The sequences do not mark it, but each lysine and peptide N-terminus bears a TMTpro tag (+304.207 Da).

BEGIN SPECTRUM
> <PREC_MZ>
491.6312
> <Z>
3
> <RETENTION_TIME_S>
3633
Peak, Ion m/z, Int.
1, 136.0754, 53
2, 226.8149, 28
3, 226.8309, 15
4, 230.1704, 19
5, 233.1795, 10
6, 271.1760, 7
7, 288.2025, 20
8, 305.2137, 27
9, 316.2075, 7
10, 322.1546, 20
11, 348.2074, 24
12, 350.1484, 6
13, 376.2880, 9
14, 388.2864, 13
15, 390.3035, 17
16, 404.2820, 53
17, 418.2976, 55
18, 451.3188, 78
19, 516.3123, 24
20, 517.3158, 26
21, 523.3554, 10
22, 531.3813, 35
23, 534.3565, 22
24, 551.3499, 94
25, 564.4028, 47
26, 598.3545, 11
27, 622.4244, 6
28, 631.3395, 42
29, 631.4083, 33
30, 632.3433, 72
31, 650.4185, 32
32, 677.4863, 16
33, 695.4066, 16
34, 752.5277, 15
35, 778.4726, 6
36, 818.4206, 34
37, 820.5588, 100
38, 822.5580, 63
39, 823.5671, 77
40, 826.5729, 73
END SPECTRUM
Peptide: VFVQPM[Oxidation]K
Probability correct: 0.99
Molecular formula: C56[13C]14H115N11[15N]4O16S | Calculated mass: 1471.8718 Da | Bond coverage: 6 of 6 | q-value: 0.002
Peaks accounted for: y1+ (451.32), y2+ (598.35), y3+ (695.41), y3++ (348.21), b1+ (404.28), b2+ (551.35), b3+ (650.42), b4+ (778.47), y2-CH4SO+ (534.36), y3-CH4SO+ (631.41), y3-CH4SO++ (316.21), a1+ (376.29), a2+ (523.36), a3+ (622.42), intact tag (305.21)

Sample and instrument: Cleavage enzyme: trypsin. The mass spectrometer was Orbitrap Fusion Lumos.